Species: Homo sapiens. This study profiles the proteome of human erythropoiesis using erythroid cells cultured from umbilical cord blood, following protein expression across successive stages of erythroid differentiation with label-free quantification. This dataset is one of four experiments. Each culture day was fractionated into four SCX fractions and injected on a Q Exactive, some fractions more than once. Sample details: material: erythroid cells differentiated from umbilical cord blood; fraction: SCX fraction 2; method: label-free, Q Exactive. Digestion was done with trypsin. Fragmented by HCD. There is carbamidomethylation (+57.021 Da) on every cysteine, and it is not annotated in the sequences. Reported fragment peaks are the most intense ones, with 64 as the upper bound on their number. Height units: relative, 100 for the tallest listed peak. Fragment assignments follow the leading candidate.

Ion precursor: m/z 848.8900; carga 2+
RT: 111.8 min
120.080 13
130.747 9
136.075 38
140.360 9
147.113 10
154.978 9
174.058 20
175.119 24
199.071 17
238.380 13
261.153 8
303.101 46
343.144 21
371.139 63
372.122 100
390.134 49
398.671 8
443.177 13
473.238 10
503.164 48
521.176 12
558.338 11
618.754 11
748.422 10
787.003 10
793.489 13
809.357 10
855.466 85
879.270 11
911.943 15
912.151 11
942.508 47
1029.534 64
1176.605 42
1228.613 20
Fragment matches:
b3-H2O 372.122
y8 855.466
y10 1029.534
b3 390.134
b4-H2O 503.164
y9 942.508
b2 303.101
y11 1176.605
y1 175.119
b1 174.058
immonium F 120.080
b4 521.176
y5 558.338
Proposed peptides:
  [+42.0106]-MESMFSSPAEAALQR | secure, 99%
PTMs: acetylation on the N-terminus; Mass error: +3.4 ppm; Source protein: 2-(3-amino-3-carboxypropyl)histidine synthase subunit 2 (DPH2, Q9BQC3); Measured neutral mass: 1695.765 Da; Stretches of unproven order: P8-E10, A11-Q14